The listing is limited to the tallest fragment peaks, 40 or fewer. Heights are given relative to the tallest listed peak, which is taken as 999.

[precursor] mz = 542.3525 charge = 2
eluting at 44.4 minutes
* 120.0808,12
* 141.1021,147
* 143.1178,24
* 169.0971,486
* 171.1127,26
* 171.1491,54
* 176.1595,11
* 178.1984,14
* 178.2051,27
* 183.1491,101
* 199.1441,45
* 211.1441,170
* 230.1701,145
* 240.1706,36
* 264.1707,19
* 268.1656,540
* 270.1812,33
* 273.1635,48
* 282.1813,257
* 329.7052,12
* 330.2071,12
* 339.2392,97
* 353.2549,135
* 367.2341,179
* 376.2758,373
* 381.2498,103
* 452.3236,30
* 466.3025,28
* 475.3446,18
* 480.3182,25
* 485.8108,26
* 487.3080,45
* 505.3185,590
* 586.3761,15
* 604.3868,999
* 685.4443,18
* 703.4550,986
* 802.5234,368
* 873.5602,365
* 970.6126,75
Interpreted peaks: 376.2758 (y1); 505.3185 (y2); 604.3868 (y3); 703.4550 (y4); 802.5234 (y5); 873.5602 (y6); 970.6126 (y7); 485.8108 (y7++); 211.1441 (b2); 282.1813 (b3); 381.2498 (b4); 480.3182 (b5); 487.3080 (y2-H2O); 586.3761 (y3-H2O); 685.4443 (y4-H2O); 264.1707 (b3-H2O); 183.1491 (a2); 353.2549 (a4); 452.3236 (a5); 141.1021 (int(PA-CO)); 143.1178 (int(AV-CO)); 169.0971 (int(PA)); 171.1127 (int(AV)); 171.1491 (int(VV-CO)); 199.1441 (int(VV)); 268.1656 (int(PAV)); 270.1812 (int(AVV)); 367.2341 (int(PAVV)); 466.3025 (int(PAVVV)); 230.1701 (cleaved tag)
Ranking:
1. IPAVVVEK(+229.16)	99%
Molecular formula: C48[13C]4H91N10[15N]O13; Calculated monoisotopic mass: 1082.6902 Da; Mass error: +0.2 ppm; Intensity explained: 96%; Species: Mus musculus; Observed mass: 1082.690 Da; Order not shown by the fragments: none

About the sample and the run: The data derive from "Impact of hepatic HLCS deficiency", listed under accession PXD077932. This one is from Mus musculus. Cleaved with trypsin. Fragmentation: HCD; instrument: Orbitrap Fusion Lumos.